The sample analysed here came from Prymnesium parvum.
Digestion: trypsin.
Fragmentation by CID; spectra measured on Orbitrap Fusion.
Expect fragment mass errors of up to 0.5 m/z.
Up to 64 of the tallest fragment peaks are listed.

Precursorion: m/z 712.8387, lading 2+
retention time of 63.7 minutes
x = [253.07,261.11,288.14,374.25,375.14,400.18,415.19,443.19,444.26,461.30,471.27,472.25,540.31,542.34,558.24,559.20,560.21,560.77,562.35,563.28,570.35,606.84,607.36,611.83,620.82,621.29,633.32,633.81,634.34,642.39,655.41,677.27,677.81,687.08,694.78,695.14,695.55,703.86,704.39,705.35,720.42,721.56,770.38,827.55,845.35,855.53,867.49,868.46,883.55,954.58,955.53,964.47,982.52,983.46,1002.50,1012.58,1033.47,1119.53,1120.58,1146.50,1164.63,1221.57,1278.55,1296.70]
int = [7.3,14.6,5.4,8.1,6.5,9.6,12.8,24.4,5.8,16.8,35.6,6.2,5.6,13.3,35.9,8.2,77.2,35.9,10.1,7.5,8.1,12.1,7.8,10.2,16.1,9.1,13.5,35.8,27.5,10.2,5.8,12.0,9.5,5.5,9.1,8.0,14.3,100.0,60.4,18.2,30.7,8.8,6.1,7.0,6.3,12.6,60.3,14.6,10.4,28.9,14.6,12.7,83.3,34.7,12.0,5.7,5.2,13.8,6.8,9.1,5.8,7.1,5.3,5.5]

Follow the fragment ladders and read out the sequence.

A neutral mass of 1423.663 Da follows from the precursor at m/z 712.8387 with charge 2+.

In the y series, reading runs from the C-terminus and begins at water plus a proton (19.018):
y? 261.11: +242.09 = tentatively E + L/I, or K/Q + N, order unknown
y? 374.25: +113.14 = L/I
y? 461.30: +87.05 = S
y? 562.35: +101.05 = T
y? 633.32: +70.97 = A
y? 720.42: +87.10 = S
y? 867.49: +147.07 = F
y? 982.52: +115.03 = D
y? 1119.53: +137.01 = H
Last y ion to MH+: 305.14 = an unread stretch

b-ion series, N-terminus onward, starting at 1.007 (a proton):
b? 443.19: +442.18 = an unread stretch
b? 558.24: +115.05 = D
b? 705.35: +147.11 = F
b? 964.47: +259.12 = tentatively C(+57.02) + V, or K/Q + M, order unknown
b? 1164.63: +200.16 = tentatively A + E, or L/I + S, or T + V, order unknown
b? 1221.57: +56.94 = G
b? 1278.55: +56.98 = G
Final b -> MH+ less water: 128.11 = K/Q

Together the steps give <305.14>HDFSATSLGG(K/Q), with each open stretch written as its mass. L stands for leucine or isoleucine, which have the same mass.

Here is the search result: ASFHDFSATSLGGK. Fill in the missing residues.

Gap 305.14 -> ASF (305.138)
The peptide's calculated mass is 1423.673 Da.

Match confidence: near certain, 99%
Explained peaks: 703.86 (parent-H2O²⁺); 982.52 (y10); 560.21 (y11²⁺); 867.49 (y9); 558.24 (b5); 633.81 (y12²⁺); 983.46 (y10 M+1); 720.42 (y8); 443.19 (b4); 705.35 (b6); 461.30 (y5); 261.11 (y3); 868.46 (y9 M+1); 1119.53 (y11); 633.32 (y7); 415.19 (a4); 964.47 (b9); 562.35 (y6); 677.81 (y13²⁺); 1146.50 (b11-H2O); 721.56 (y8 M+1); 559.20 (b5 M+1); 374.25 (y4); 1221.57 (b12); 1120.58 (y11 M+1); 845.35 (b8-H2O); 1164.63 (b11); 540.31 (b5-H2O); 288.14 (b3-H2O); 1278.55 (b13); 1033.47 (b10-H2O)